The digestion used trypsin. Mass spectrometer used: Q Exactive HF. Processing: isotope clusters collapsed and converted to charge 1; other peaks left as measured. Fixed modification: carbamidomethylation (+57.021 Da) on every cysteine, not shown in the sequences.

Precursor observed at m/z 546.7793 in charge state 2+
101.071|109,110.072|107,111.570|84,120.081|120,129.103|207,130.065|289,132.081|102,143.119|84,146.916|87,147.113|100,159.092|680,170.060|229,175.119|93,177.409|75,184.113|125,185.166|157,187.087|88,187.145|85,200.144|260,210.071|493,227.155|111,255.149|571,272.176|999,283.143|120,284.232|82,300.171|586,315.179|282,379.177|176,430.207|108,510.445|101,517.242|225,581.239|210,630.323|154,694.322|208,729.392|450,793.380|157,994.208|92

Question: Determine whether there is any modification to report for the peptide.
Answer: Yes, it carries deamidation on N6 and oxidation on M8.

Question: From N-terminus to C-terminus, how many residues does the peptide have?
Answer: Residues: 9.

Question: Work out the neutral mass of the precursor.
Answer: Neutral mass = 2 × (m/z − 1.00728) = 1091.544 Da.

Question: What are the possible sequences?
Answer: WLVISN(deam)GM(ox)R (high)

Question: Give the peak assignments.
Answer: {"175.119": "y1+", "379.177": "y3+", "581.239": "y5+", "694.322": "y6+", "793.380": "y7+", "300.171": "b2+", "315.179": "y3-CH4SO+", "430.207": "y4-CH4SO+", "517.242": "y5-CH4SO+", "630.323": "y6-CH4SO+", "729.392": "y7-CH4SO+", "272.176": "a2+", "159.092": "W immonium"}

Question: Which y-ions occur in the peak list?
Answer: y1, y3, y5, y6 and y7.

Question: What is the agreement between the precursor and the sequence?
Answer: We calculate m/z 546.7790, so the error is +0.6 ppm.

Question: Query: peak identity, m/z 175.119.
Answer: At m/z 175.119 the ion is y1+, which denotes the last residue (R), charge 1+.

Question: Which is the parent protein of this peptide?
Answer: Outer membrane protein assembly factor BamC (bamC, Q0KCC5), residues 117 to 125.